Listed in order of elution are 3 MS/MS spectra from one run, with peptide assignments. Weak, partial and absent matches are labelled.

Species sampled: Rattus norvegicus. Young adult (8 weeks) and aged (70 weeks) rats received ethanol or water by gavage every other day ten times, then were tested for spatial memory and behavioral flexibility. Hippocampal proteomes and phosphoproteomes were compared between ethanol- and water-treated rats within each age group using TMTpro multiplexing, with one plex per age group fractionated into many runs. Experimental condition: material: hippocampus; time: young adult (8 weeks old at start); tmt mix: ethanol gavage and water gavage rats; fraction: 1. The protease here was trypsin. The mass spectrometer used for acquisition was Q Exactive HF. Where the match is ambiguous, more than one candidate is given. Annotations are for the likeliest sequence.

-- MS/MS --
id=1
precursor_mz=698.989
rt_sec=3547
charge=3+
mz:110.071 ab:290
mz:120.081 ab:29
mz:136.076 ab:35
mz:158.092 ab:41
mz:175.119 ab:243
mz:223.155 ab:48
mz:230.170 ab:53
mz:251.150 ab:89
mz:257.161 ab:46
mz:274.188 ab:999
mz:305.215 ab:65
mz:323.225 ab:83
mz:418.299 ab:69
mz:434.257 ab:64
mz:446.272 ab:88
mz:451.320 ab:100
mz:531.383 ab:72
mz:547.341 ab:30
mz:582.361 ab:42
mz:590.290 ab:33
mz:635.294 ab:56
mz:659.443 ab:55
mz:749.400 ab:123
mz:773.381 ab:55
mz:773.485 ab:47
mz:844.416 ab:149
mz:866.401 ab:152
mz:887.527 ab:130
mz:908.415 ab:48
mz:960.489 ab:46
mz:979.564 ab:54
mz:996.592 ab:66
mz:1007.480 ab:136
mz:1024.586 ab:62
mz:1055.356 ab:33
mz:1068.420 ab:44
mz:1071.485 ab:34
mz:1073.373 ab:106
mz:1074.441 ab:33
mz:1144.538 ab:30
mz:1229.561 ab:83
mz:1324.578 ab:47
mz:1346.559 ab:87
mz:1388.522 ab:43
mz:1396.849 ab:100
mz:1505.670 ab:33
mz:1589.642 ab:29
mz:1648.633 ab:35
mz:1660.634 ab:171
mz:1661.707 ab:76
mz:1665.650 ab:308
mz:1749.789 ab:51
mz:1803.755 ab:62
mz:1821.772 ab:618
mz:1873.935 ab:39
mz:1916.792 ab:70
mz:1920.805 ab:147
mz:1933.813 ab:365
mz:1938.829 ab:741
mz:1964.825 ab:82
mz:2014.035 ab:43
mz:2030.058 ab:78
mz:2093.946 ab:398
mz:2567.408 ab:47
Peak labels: y1 at 175.119, y2 at 274.188, y5 at 590.290, y7 at 866.401, y12 at 1346.559, y15 at 1661.707, b1 at 434.257, b2 at 547.341, b4 at 749.400, b9 at 1229.561, b11 at 1505.670, b14 at 1821.772, y1-17 at 158.092, y2-17 at 257.161, b14-18 at 1803.755, imm. F at 120.081, cleaved tag at 305.215
Top candidate: (+304.21)-ELSDQAGSDFENSDVR plus a sodium ion in place of a proton (+21.982 Da), site not determined (confidence 40%); else none of these (confidence 60%)

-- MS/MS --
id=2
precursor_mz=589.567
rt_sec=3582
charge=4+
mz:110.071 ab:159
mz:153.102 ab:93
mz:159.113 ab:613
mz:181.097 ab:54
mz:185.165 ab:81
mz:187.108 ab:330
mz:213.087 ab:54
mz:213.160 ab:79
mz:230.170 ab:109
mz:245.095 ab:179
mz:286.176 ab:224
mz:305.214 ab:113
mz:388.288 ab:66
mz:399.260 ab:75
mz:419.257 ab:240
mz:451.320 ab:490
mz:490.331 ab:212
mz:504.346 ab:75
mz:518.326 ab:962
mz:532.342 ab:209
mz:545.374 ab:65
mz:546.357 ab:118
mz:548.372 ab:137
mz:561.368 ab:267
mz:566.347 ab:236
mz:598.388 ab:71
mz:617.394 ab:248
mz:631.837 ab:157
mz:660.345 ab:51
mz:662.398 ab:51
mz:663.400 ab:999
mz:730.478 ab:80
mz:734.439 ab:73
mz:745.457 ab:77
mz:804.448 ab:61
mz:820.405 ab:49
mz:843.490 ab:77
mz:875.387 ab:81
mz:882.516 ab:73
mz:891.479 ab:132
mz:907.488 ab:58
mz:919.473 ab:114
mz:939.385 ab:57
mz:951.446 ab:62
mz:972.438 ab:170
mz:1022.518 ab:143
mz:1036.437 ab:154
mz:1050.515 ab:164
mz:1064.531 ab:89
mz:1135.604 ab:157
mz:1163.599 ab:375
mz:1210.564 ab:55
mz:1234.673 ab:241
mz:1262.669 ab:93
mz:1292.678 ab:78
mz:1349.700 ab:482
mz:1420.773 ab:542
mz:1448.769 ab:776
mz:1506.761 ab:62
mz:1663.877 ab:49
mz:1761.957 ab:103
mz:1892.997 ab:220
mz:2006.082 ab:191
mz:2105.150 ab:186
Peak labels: y1 at 451.320, y2 at 566.347, y3 at 663.400, y5 at 907.488, b2 at 187.108, b3 at 286.176, b4 at 399.260, b12 at 1292.678, b13 at 1349.700, b14 at 1448.769, y5-64 at 843.490, y14-64 at 1761.957, y15-64 at 1892.997, y16-64 at 2006.082, y17-64 at 2105.150, a2 at 159.113, a14 at 1420.773, imm. H at 110.071, cleaved tag at 305.214
Top candidate: SVVLMSHLGRPDGVPM(+15.99)PDK(+304.21) (confidence 90%); else SVVLMSHLGRPDGVP(+15.99)MPDK(+304.21) (confidence 5%)
PTMs: oxidation on M16 and a TMTpro tag on K19

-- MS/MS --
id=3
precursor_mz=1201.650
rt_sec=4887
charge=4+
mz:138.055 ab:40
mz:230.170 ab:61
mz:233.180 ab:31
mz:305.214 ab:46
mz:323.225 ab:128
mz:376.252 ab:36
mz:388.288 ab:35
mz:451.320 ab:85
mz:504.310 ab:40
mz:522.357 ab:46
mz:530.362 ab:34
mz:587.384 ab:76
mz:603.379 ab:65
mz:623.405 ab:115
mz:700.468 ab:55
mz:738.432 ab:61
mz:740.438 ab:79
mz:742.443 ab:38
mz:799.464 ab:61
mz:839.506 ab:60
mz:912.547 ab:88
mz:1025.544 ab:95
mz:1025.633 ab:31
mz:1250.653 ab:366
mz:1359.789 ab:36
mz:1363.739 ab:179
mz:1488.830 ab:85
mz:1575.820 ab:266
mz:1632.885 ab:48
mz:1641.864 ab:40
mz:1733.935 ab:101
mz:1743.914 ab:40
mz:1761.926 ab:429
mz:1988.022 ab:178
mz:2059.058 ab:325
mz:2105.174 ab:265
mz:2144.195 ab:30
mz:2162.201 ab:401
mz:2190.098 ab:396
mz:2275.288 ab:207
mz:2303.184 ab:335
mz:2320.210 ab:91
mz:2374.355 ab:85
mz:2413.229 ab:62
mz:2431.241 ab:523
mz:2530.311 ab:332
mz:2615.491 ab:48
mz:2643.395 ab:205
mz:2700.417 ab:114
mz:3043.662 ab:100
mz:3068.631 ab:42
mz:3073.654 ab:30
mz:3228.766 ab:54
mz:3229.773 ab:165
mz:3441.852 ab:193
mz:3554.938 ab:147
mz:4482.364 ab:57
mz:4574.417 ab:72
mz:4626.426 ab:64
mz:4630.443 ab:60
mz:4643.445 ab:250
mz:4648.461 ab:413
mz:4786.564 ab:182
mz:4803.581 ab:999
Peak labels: y1 at 451.320, y2 at 522.357, y3 at 623.405, y4 at 738.432, y7 at 1025.544, y9 at 1250.653, y10 at 1363.739, y12 at 1575.820, y14 at 2105.174, y15 at 2162.201, y16 at 2275.288, y17 at 2374.355, y19 at 2615.491, y23 at 3043.662, y15-18 at 2144.195, GPK(+304.21) internal at 587.384, LGPK(+304.21) internal at 700.468, PK(+304.21)PD internal at 742.443, cleaved tag at 305.214
Top candidate: (+304.21)-SGRAQVHVSEEGSEPEAMLQVLGPK(+304.21)PDLPQGTEDTAK(+304.21) at M+3 (confidence 85%); else none of these (confidence 15%)
PTMs: a TMTpro tag on the N-terminus, a TMTpro tag on K25 and a TMTpro tag on K37